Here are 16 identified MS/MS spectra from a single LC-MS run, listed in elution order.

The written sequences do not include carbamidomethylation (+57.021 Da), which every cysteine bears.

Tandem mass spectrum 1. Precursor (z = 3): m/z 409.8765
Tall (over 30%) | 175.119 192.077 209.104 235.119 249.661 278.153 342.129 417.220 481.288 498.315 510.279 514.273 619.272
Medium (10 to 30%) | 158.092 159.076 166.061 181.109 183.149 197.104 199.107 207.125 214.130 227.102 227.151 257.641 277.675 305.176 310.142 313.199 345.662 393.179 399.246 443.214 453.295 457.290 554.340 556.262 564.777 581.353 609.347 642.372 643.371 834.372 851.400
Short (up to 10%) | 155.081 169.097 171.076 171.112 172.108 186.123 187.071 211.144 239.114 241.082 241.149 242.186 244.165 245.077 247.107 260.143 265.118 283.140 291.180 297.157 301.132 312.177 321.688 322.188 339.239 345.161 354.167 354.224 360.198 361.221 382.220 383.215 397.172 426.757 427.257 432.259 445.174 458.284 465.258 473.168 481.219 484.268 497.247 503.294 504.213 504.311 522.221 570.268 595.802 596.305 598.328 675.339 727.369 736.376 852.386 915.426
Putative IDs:
- VGRPAQPEDMK | 99%
Peaks accounted for: b5 2+ at 241.149; y2-H2O at 260.143; y2 at 278.153; internal PAQ at 297.157; y5-H2O 2+ at 301.132; b6 2+ at 305.176; y5 2+ at 310.142; b3 at 313.199; internal PED at 342.129; internal GRPA at 382.220; y3 at 393.179; a5 at 453.295; internal PEDM at 473.168; b5 at 481.288; y4-H2O at 504.213; y4 at 522.221; y10-NH3 2+ at 556.262; y10 2+ at 564.777; a6 at 581.353; b6 at 609.347; y5 at 619.272; y8 at 915.426

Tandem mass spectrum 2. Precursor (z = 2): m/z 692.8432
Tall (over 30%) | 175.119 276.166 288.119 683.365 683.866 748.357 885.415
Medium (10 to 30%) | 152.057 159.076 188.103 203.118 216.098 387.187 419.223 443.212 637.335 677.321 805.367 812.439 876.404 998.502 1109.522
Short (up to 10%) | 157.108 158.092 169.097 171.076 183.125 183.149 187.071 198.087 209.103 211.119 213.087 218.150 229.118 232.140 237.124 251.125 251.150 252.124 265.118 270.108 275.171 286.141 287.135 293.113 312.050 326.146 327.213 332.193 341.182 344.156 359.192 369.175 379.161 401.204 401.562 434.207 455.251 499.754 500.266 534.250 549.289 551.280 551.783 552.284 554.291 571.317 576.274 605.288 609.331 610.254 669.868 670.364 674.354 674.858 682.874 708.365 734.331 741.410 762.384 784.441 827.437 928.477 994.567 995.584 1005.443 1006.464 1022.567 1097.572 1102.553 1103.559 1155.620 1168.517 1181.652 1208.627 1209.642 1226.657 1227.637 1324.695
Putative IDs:
- TGEVLHATNADTR | 99%
Peaks accounted for: y1-H2O at 157.108; y1-NH3 at 158.092; b2 at 159.076; y1 at 175.119; internal GE at 187.071; internal TN-CO at 188.103; internal TN-H2O at 198.087; internal HA at 209.103; internal TN at 216.098; internal EV at 229.118; internal LH at 251.150; b3-H2O at 270.108; y2 at 276.166; internal GEV at 286.141; internal ATN at 287.135; b3 at 288.119; a4 at 359.192; b4-H2O at 369.175; b4 at 387.187; y8-H2O 2+ at 434.207; y8 2+ at 443.212; y9 2+ at 499.754; y10 2+ at 549.289; y5 at 576.274; a6 at 609.331; b6 at 637.335; y6 at 677.321; b7 at 708.365; y7 at 748.357; y8 at 885.415; y9 at 998.502; y10 at 1097.572; b11 at 1109.522

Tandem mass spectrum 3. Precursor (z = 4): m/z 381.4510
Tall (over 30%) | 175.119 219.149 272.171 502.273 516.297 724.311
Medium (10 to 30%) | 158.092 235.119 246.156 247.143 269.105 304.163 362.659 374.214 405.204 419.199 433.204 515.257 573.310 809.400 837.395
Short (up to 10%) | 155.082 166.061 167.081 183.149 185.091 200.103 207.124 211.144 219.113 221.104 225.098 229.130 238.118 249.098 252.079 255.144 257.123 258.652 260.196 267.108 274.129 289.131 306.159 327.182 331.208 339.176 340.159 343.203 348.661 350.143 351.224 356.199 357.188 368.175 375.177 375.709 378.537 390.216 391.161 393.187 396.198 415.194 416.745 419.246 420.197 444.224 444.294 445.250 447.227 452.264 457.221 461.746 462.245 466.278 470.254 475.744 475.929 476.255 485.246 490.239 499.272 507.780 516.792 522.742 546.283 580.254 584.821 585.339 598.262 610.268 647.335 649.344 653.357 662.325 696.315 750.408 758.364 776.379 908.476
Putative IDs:
- SHRNDGGLIAGAQAR | 99%
Peaks accounted for: y1-NH3 at 158.092; y1 at 175.119; internal AGA at 200.103; b2 at 225.098; y2-NH3 at 229.130; y2 at 246.156; internal GAQ at 257.123; y3-NH3 at 357.188; b7 2+ at 362.659; y3 at 374.214; b8 2+ at 419.199; y4 at 445.250; b9 2+ at 475.744; y5-NH3 at 485.246; y5 at 502.273; y6 at 573.310; b5 at 610.268; a7 at 696.315; b7 at 724.311; a8 at 809.400; b8 at 837.395

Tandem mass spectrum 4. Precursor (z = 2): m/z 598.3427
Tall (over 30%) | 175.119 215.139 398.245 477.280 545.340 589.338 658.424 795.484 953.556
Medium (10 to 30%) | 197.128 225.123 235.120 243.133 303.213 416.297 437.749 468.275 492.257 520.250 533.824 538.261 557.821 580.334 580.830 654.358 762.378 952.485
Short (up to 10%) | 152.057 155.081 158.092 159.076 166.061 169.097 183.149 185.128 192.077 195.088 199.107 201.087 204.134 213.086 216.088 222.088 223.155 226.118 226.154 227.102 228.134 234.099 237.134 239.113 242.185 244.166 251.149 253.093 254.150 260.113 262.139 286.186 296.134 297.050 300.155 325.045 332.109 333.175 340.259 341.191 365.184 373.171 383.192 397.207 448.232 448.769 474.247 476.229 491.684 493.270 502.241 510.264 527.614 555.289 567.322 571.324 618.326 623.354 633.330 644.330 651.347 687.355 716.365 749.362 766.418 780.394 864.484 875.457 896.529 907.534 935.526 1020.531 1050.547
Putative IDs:
- ELGTHLELKR | 99%
Peaks accounted for: y1-NH3 at 158.092; internal GT at 159.076; y1 at 175.119; a2 at 215.139; internal HL-CO at 223.155; b2-H2O at 225.123; internal TH at 239.113; internal LK at 242.185; b2 at 243.133; internal HL at 251.149; y2-NH3 at 286.186; internal GTH at 296.134; b3 at 300.155; y2 at 303.213; b4-H2O at 383.192; y6 2+ at 398.245; y3 at 416.297; y7 2+ at 448.769; y8-H2O 2+ at 468.275; y8 2+ at 477.280; a5 at 510.264; b5-H2O at 520.250; y9 2+ at 533.824; b5 at 538.261; y4 at 545.340; p-H2O 2+ at 589.338; a6 at 623.354; b6-H2O at 633.330; b6 at 651.347; y5 at 658.424; b7-H2O at 762.378; b7 at 780.394; y6 at 795.484; b8-H2O at 875.457; y7 at 896.529; y8 at 953.556

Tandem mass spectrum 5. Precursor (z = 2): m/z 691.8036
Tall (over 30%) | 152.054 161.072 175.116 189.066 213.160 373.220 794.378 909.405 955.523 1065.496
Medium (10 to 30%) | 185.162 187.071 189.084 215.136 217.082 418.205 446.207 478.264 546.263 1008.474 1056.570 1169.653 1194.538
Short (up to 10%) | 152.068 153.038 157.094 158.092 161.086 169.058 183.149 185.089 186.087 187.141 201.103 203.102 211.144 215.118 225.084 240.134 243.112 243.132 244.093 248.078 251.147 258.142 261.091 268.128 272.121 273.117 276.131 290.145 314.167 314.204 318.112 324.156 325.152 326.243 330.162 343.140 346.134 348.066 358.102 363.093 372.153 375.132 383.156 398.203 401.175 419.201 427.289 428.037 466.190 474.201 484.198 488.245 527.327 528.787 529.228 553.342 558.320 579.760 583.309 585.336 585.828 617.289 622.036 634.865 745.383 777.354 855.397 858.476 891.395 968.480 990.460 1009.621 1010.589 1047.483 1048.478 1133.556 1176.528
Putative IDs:
- GMEGVDTFQQDR | 99%
Peaks accounted for: y1-NH3 at 158.092; a2 at 161.072; y1 at 175.116; internal EG at 187.071; b2 at 189.066; internal DT at 217.082; internal QD at 244.093; internal ME at 261.091; y2-NH3 at 273.117; internal FQ at 276.131; y2 at 290.145; b3 at 318.112; internal QQD at 372.153; b4 at 375.132; y3-NH3 at 401.175; y3 at 418.205; a5 at 446.207; b5 at 474.201; y4 at 546.263; y6-NH3 at 777.354; y6 at 794.378; y7-H2O at 891.395; y7 at 909.405; y8-H2O at 990.460; y8 at 1008.474; y9-H2O at 1047.483; y9-NH3 at 1048.478; y9 at 1065.496; y10-H2O at 1176.528; y10 at 1194.538

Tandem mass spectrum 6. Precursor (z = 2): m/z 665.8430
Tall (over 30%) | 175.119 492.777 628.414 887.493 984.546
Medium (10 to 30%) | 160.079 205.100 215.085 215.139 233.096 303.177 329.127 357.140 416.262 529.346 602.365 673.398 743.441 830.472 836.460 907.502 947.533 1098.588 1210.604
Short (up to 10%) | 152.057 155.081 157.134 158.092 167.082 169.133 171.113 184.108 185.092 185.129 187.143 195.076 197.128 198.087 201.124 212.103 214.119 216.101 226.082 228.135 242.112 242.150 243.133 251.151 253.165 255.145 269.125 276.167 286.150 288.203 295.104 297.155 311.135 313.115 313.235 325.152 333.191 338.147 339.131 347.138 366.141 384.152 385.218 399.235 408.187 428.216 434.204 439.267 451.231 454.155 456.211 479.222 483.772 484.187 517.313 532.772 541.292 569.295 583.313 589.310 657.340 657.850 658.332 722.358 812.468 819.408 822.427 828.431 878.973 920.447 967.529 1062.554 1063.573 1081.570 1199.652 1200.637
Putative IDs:
- MTNPGSDVILQR | 99%
Peaks accounted for: internal PG at 155.081; y1-NH3 at 158.092; y1 at 175.119; internal NP-CO at 184.108; a2 at 205.100; internal NP at 212.103; b2-H2O at 215.085; b2 at 233.096; internal PGS at 242.112; internal LQ at 242.150; internal NPG at 269.125; y2-NH3 at 286.150; y2 at 303.177; b3-H2O at 329.127; b3 at 347.138; internal PGSD at 357.140; y3-NH3 at 399.235; y3 at 416.262; internal PGSDV at 456.211; y9-H2O 2+ at 483.772; b5-NH3 at 484.187; y9 2+ at 492.777; y4 at 529.346; internal PGSDVI at 569.295; y5 at 628.414; y6 at 743.441; y7-H2O at 812.468; y7 at 830.472; y8 at 887.493; y9-NH3 at 967.529; y9 at 984.546; y10-NH3 at 1081.570; y10 at 1098.588

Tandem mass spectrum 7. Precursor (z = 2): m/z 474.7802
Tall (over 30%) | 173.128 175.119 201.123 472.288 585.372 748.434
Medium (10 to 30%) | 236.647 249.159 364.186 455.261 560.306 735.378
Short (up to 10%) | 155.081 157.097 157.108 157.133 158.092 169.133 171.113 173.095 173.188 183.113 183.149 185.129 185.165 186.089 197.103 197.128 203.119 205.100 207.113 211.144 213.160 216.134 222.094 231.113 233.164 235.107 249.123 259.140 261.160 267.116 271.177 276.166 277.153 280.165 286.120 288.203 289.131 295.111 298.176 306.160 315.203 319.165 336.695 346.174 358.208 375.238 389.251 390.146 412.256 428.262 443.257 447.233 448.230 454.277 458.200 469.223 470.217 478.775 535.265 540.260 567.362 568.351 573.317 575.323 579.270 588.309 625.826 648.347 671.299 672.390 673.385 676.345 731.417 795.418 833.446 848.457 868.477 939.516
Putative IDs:
- SLYLPVTR | 99%
Peaks accounted for: y1-H2O at 157.108; y1-NH3 at 158.092; internal PV-CO at 169.133; a2 at 173.128; y1 at 175.119; b2-H2O at 183.113; internal LP-CO at 183.149; internal PV at 197.128; b2 at 201.123; internal LP at 211.144; y4 2+ at 236.647; internal LY-CO at 249.159; y2-NH3 at 259.140; y2 at 276.166; internal LY at 277.153; internal PVT-H2O at 280.165; internal PVT at 298.176; b3-H2O at 346.174; y3-NH3 at 358.208; b3 at 364.186; y3 at 375.238; y4-H2O at 454.277; y4-NH3 at 455.261; y4 at 472.288; y5-H2O at 567.362; y5-NH3 at 568.351; y5 at 585.372; b6 at 673.385; y6 at 748.434

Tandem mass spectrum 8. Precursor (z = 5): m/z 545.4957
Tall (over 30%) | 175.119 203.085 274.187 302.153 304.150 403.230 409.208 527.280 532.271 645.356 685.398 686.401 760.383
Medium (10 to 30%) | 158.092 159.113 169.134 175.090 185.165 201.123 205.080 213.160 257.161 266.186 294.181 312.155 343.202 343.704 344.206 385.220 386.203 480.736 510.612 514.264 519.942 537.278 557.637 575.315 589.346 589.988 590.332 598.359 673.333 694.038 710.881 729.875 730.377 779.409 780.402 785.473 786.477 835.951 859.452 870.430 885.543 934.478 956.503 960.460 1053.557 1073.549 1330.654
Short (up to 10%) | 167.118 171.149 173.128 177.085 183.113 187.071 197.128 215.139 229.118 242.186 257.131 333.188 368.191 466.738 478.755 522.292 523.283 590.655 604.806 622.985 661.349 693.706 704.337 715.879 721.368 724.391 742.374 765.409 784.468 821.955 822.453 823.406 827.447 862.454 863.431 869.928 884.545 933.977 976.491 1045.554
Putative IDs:
- VLKGEAPNTERPGAHLPPVDLEEVR | 99%
Peaks accounted for: y1-NH3 at 158.092; internal PV-CO at 169.134; y1 at 175.119; a2 at 185.165; internal GE at 187.071; internal PV at 197.128; internal DL-CO at 201.123; b2 at 213.160; internal DL at 229.118; internal LK at 242.186; y2-NH3 at 257.161; y2 at 274.187; internal PPV at 294.181; internal PVD at 312.155; y3-H2O at 385.220; y3-NH3 at 386.203; y3 at 403.230; internal PPVD at 409.208; y8 2+ at 478.755; y4-H2O at 514.264; b15 3+ at 519.942; internal PPVDL at 522.292; y9 2+ at 527.280; y4 at 532.271; b16 3+ at 557.637; y10-NH3 2+ at 575.315; b17 3+ at 589.988; b6 at 598.359; y5 at 645.356; b20 3+ at 693.706; b20 3+ 13C at 694.038; b14 2+ at 710.881; y6-H2O at 742.374; y6 at 760.383; b15 2+ at 779.409; b16 2+ at 835.951; y7 at 859.452; y8 at 956.503; y9 at 1053.557

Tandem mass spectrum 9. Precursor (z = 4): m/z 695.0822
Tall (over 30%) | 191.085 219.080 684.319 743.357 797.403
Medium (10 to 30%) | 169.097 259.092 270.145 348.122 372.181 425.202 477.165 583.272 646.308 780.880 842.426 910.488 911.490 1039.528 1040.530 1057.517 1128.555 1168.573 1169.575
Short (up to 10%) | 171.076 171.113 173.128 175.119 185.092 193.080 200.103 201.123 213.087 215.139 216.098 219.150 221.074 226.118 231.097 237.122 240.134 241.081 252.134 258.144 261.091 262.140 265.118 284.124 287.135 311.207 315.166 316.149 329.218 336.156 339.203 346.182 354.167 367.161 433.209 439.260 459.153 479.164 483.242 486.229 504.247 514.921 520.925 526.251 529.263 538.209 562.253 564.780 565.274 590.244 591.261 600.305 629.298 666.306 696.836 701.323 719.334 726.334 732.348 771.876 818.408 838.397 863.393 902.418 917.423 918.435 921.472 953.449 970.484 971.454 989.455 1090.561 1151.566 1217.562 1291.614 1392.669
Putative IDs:
- IGSVGGESTNSLDPATYASQVPYHNGR | 99%
Peaks accounted for: b2 at 171.113; y1 at 175.119; b3-H2O at 240.134; internal PAT-H2O at 252.134; b3 at 258.144; internal PAT at 270.145; internal DPA at 284.124; internal ASQ at 287.135; internal NSL at 315.166; internal SLD at 316.149; internal ATY at 336.156; b4-H2O at 339.203; y3 at 346.182; y6 2+ at 372.181; internal PATY at 433.209; y4 at 483.242; internal PATYA at 504.247; y14 3+ at 520.925; y9 2+ at 529.263; y10 2+ at 564.780; y5 at 646.308; y12 2+ at 696.836; y6-NH3 at 726.334; y13 2+ at 732.348; y6 at 743.357; y14-H2O 2+ at 771.876; y14 2+ at 780.880; y15 2+ at 838.397; y7 at 842.426; b10 at 902.418; y8-NH3 at 953.449; y8 at 970.484; b11 at 989.455; y9 at 1057.517; y10 at 1128.555; b13 at 1217.562; y11 at 1291.614; y12 at 1392.669
Probable second peptide in the scan: SMEEIITGTYDK [z=2] - b2 at 219.080; y2 at 262.140; b3 at 348.122; y3 at 425.202; b4 at 477.165; y4 at 526.251; y5 at 583.272; b5 at 590.244; y6 at 684.319; y7 at 797.403; y8 at 910.488; y9 at 1039.528; y10 at 1168.573

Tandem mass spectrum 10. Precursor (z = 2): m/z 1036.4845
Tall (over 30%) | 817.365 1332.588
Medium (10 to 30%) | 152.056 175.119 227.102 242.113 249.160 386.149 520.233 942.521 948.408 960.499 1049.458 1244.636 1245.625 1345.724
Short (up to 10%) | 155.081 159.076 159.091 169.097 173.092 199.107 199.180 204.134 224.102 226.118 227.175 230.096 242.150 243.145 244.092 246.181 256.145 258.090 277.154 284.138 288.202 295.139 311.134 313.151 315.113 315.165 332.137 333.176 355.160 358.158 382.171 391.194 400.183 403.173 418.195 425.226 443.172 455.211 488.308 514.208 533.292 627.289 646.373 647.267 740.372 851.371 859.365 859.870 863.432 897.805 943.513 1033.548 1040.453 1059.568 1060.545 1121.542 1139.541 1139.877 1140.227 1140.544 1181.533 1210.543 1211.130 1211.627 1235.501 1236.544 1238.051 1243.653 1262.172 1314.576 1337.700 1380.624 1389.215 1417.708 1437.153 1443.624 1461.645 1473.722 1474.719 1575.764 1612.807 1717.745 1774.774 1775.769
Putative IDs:
- LLAGPCQPWTMPAEETDR | 99%
Peaks accounted for: imm W at 159.091; y1 at 175.119; a2 at 199.180; internal AGP at 226.118; b2 at 227.175; internal LAG at 242.150; internal GPC at 315.113; internal PCQ at 386.149; y3 at 391.194; internal GPCQ at 443.172; y4 at 520.233; b7 at 740.372; y7 at 817.365; y14 2+ at 859.365; y8 at 948.408; y9 at 1049.458; y11-H2O at 1314.576; y11 at 1332.588; y12-NH3 at 1443.624; y14 at 1717.745; y15 at 1774.774; y15 13C at 1775.769

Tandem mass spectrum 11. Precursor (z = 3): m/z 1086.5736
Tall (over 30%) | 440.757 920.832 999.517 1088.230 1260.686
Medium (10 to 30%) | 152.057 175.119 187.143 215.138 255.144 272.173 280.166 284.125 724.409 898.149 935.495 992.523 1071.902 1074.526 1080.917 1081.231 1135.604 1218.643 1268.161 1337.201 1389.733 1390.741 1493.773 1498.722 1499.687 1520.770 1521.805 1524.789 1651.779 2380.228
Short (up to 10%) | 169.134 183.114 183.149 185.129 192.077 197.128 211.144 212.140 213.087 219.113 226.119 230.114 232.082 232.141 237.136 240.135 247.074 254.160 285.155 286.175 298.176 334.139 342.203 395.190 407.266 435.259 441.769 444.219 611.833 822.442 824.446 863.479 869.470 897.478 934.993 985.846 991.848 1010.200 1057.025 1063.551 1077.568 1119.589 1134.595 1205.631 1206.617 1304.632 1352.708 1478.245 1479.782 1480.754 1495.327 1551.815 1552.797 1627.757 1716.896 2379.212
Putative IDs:
- TLAPDAPRPILDEMPVTAFAAAERPQQVPR | 90%
Peaks accounted for: y1 at 175.119; internal PI-CO at 183.149; internal LA at 185.129; a2 at 187.143; b2-H2O at 197.128; internal PI at 211.144; internal PD at 213.087; b2 at 215.138; internal AF at 219.113; internal PQ at 226.119; y2-H2O at 254.160; y2-NH3 at 255.144; y2 at 272.173; internal PVT-H2O at 280.166; internal APD at 284.125; b3 at 286.175; internal PVT at 298.176; internal ILD at 342.203; y7 2+ at 440.757; y11 2+ at 611.833; y6 at 724.409; b8 at 822.442; y7-NH3 at 863.479; y16 2+ at 869.470; y17 2+ at 934.993; y8-NH3 at 992.523; y18 2+ at 999.517; y19 2+ at 1057.025; y9-NH3 at 1063.551; y10-NH3 at 1134.595; y11-NH3 at 1205.631; y22 2+ at 1218.643; b12 at 1260.686; y12-NH3 at 1352.708; b13 at 1389.733; b13 13C at 1390.741; y27-NH3 2+ at 1478.245; b28 2+ at 1493.773; b14 at 1520.770; y14-NH3 at 1524.789; b16 at 1716.896

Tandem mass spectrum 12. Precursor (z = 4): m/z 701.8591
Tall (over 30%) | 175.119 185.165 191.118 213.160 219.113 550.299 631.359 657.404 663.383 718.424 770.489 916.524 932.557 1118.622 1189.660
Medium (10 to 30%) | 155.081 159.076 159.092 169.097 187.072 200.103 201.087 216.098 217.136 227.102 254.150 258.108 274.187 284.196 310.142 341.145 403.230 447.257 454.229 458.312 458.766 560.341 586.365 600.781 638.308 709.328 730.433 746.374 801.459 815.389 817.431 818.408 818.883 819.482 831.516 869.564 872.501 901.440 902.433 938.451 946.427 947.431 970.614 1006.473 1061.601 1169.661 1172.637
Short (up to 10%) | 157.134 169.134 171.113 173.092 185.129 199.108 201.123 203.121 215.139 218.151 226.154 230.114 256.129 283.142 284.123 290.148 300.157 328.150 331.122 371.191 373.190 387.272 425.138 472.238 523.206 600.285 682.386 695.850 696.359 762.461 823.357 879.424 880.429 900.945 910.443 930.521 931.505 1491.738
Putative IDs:
- FAASGWHVIEIDGHDPAAIDAALTQAK | 90%
Peaks accounted for: imm W at 159.092; a2 at 191.118; y2-NH3 at 201.123; y2 at 218.151; b2 at 219.113; b3 at 290.148; y4 at 447.257; y5 at 560.341; y8 at 817.431; b17 2+ at 902.433; y9 at 930.521; y12 at 1169.661

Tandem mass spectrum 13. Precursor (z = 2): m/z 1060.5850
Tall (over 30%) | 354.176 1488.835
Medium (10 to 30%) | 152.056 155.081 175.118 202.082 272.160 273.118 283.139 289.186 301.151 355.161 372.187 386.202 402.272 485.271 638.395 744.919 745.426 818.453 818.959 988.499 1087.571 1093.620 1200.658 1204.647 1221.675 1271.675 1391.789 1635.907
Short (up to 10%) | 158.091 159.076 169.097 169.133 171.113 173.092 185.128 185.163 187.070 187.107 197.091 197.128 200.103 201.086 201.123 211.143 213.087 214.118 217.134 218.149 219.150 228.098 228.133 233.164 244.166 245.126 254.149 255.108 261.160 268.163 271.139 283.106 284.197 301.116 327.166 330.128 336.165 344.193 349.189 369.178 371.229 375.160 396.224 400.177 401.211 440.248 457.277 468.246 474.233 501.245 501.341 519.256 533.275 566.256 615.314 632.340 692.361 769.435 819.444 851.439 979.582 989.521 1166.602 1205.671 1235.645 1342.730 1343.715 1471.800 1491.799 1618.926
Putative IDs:
- VNSAIFPGIQGGPLMHVIAAK | 98%
Peaks accounted for: internal PG at 155.081; internal SA at 159.076; internal GI at 171.113; internal AI at 185.128; b2-NH3 at 197.091; y2-NH3 at 201.123; internal NS at 202.082; internal PL at 211.143; b2 at 214.118; internal FP-CO at 217.134; y2 at 218.149; internal IF-CO at 233.164; internal FP at 245.126; internal NSA-H2O at 255.108; internal IF at 261.160; internal PGI at 268.163; y3-NH3 at 272.160; internal NSA at 273.118; b3-H2O at 283.139; internal VIA at 284.197; y3 at 289.186; b3 at 301.151; a4 at 344.193; b4-H2O at 354.176; b4-NH3 at 355.161; b4 at 372.187; internal NSAI at 386.202; internal PGIQ at 396.224; y4 at 402.272; a5 at 457.277; b5-NH3 at 468.246; b5 at 485.271; y5 at 501.341; b6-NH3 at 615.314; b6 at 632.340; y6 at 638.395; y15 2+ at 744.919; y15 2+ 13C at 745.426; y7 at 769.435; y16 2+ at 818.453; y16 2+ 13C at 818.959; b17-NH3 2+ at 851.439; y9 at 979.582; y11 at 1093.620; y12-NH3 at 1204.647; y12 at 1221.675; y14 at 1391.789; y15-NH3 at 1471.800; y15 at 1488.835; y16 at 1635.907

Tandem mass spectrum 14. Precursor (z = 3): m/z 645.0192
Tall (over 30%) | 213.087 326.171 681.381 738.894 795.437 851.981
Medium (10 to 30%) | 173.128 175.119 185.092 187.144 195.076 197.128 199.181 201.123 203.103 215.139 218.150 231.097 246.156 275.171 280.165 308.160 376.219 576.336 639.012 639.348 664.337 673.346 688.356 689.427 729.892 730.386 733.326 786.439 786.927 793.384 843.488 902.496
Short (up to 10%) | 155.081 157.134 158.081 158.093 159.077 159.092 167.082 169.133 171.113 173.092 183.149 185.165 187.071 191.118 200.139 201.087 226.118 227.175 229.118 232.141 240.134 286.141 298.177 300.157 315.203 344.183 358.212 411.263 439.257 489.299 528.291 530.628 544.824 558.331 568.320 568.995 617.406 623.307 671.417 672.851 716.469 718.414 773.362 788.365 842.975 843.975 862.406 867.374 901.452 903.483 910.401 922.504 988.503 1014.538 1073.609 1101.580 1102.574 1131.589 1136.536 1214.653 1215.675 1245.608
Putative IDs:
- ETLLDCLRDKLSLTGAK | 99%
Peaks accounted for: internal TG at 159.077; internal TL-CO at 187.144; internal TL-H2O at 197.128; internal LL-CO at 199.181; y2-H2O at 200.139; y2-NH3 at 201.123; a2 at 203.103; b2-H2O at 213.087; internal TL at 215.139; y2 at 218.150; internal LL at 227.175; internal LD at 229.118; b2 at 231.097; y3 at 275.171; b3-H2O at 326.171; b3 at 344.183; y4-H2O at 358.212; y4 at 376.219; b4-H2O at 439.257; y5 at 489.299; y14 3+ at 530.628; y10 2+ at 544.824; y15 3+ at 568.320; y6 at 576.336; p-H2O 3+ at 639.012; p-NH3 3+ at 639.348; y12 2+ at 681.381; y13-H2O 2+ at 729.892; y13-NH3 2+ at 730.386; y13 2+ at 738.894; y14-H2O 2+ at 786.439; y14-NH3 2+ at 786.927; y14 2+ at 795.437; y15-H2O 2+ at 842.975; y15 2+ at 851.981; y16 2+ at 902.496

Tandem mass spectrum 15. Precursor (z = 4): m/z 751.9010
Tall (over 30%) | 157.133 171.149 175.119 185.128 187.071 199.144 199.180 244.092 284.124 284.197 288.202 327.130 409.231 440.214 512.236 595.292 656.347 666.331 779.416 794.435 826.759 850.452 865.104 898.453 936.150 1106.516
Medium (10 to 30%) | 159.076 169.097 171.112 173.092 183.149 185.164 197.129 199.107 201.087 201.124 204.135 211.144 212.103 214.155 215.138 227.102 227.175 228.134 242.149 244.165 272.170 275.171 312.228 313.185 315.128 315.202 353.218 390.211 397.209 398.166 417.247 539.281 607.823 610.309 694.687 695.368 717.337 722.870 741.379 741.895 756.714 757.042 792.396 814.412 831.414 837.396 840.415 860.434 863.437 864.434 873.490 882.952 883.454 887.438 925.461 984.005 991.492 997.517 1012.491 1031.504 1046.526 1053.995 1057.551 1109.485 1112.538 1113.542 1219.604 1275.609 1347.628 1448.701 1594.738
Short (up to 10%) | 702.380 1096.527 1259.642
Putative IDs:
- VVITNPIADDPQRELERLNEAVDELR | 90%
Peaks accounted for: a2 at 171.149; y1 at 175.119; b2 at 199.144; y2 at 288.202; b3 at 312.228; internal NEA at 315.128; internal PIAD at 397.209; y3 at 417.247; internal PIADD at 512.236; y10 2+ at 607.823; y16 3+ at 656.347; y17 3+ at 694.687; y6 at 702.380; y19 3+ at 756.714; y19 3+ 13C at 757.042; y21 3+ at 826.759; y7 at 831.414; b23 3+ at 863.437; b16-NH3 2+ at 887.438; y23 3+ at 898.453; y24 3+ at 936.150; y16 2+ at 984.005

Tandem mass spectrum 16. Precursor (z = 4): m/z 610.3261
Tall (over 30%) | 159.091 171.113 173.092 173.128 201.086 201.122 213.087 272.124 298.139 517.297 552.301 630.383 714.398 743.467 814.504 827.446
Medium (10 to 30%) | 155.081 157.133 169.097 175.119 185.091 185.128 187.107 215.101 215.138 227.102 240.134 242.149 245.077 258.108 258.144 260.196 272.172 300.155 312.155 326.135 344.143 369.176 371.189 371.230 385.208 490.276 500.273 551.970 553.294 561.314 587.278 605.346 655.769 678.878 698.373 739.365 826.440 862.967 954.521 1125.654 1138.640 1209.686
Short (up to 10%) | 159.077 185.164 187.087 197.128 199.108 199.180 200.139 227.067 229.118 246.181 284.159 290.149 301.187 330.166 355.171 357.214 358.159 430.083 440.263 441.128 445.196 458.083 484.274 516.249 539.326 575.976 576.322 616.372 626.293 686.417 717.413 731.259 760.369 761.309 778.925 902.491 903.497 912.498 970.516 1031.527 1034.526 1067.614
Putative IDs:
- GISLEDVAPEAFAALKQHAALMR | 99%
Peaks accounted for: b2 at 171.113; y1 at 175.119; b3-H2O at 240.134; b3 at 258.144; internal AFA at 290.149; internal APE at 298.139; internal SLE-H2O at 312.155; internal EDV-H2O at 326.135; internal SLE at 330.166; internal EDV at 344.143; internal LED at 358.159; internal APEA at 369.176; b4 at 371.230; y4 at 490.276; b5 at 500.273; y15 3+ at 551.970; y15 3+ 13C at 552.301; y5 at 561.314; internal PEAFAA at 587.278; y11 2+ at 605.346; y12 2+ at 678.878; y6 at 698.373; y13 2+ at 714.398; y14 2+ at 778.925; y7 at 826.440; y15 2+ at 827.446; y16 2+ at 862.967; y17-H2O 2+ at 903.497; y17 2+ at 912.498; y8 at 954.521; y19 2+ at 1034.526; y9 at 1067.614; y10 at 1138.640; y11 at 1209.686

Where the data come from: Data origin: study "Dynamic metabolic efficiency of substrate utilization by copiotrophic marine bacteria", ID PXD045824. Species in the dataset: Alteromonas macleodii and Ruegeria pomeroyi DSS-3. Conditions of this sample: strain: DSS-3; material: cells; medium: glucose + acetate. Proteins were cut into peptides with trypsin. The spectra were recorded on Orbitrap Fusion.